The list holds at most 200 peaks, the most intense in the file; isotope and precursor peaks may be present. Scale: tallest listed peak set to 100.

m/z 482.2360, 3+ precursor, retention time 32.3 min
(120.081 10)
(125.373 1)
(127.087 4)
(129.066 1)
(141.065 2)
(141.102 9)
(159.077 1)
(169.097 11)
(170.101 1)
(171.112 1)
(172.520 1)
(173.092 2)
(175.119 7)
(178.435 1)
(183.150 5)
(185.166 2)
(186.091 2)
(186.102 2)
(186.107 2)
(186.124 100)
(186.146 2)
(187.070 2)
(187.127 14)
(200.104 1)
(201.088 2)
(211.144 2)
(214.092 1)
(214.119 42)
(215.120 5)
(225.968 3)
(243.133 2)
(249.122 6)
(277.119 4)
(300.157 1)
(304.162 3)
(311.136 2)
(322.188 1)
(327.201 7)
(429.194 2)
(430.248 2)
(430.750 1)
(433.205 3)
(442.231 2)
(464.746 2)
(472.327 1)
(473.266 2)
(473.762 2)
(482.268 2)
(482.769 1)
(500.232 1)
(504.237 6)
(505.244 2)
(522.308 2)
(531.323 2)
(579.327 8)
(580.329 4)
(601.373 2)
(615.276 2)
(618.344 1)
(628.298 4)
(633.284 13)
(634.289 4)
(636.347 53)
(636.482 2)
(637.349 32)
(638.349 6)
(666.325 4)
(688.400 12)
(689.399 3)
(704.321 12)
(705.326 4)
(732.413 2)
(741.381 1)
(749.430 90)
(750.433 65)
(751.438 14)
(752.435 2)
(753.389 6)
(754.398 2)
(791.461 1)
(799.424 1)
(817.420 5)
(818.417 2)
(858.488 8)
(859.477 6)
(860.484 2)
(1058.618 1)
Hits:
#1 AN[+0.9840]LEAQIAEAEER	0.90
Elemental formula: C59H97N17O25 | Calculated mass: 1443.6842 Da | Share of listed intensity explained: 11% | Bonds covered: 11 of 12 | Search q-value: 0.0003
Fragment matches: 159.077 a2+, 175.119 y1+, 187.070 b2+, 300.157 b3+, 304.162 y2+, 429.194 b4+, 433.205 y3+, 500.232 b5+, 504.237 y4+, 505.244 y4+ 13C, 615.276 y5-H2O+, 628.298 b6+, 633.284 y5+, 634.289 y5+ 13C, 704.321 y6+, 705.326 y6+ 13C, 741.381 b7+, 817.420 y7+, 818.417 y7+ 13C

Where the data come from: The sample is from Scophthalmus maximus. Conditions of this sample: material: liver lipid droplets; time: 48 hours post-injection; treatment: PBS injection (control). The sample was digested using trypsin. Precursors were fragmented using HCD; instrument: Q Exactive HF.